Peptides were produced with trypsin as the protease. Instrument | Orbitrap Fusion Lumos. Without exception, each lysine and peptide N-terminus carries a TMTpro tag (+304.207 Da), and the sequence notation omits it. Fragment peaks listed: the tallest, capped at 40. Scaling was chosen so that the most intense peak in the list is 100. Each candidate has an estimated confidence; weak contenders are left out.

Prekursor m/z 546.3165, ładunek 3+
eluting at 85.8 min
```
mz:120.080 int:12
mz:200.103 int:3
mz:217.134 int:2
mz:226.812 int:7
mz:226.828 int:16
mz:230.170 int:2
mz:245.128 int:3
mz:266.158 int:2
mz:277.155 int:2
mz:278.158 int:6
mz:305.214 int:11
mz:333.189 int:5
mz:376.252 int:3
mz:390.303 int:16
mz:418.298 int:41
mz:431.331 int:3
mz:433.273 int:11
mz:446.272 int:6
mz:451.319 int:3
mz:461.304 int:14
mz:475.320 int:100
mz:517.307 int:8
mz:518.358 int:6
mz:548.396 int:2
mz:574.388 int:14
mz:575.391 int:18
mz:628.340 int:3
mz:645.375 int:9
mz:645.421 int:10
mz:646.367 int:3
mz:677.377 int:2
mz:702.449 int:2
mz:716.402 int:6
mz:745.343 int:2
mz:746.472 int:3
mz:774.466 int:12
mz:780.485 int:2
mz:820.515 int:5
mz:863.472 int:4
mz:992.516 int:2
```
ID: AGIVEFAQALSAR (secure)
Calculated monoisotopic mass: 1635.9269 Da
Precursor error: +0.5 ppm
Fragment annotation:
m/z 333.189: y3
m/z 446.272: y4
m/z 517.307: y5
m/z 645.375: y6
m/z 716.402: y7
m/z 863.472: y8
m/z 992.516: y9
m/z 376.252: b1
m/z 433.273: b2
m/z 645.421: b4
m/z 774.466: b5
m/z 628.340: y6-NH3
m/z 518.358: a3
m/z 746.472: a5
m/z 120.080: F immonium
m/z 305.214: cleaved tag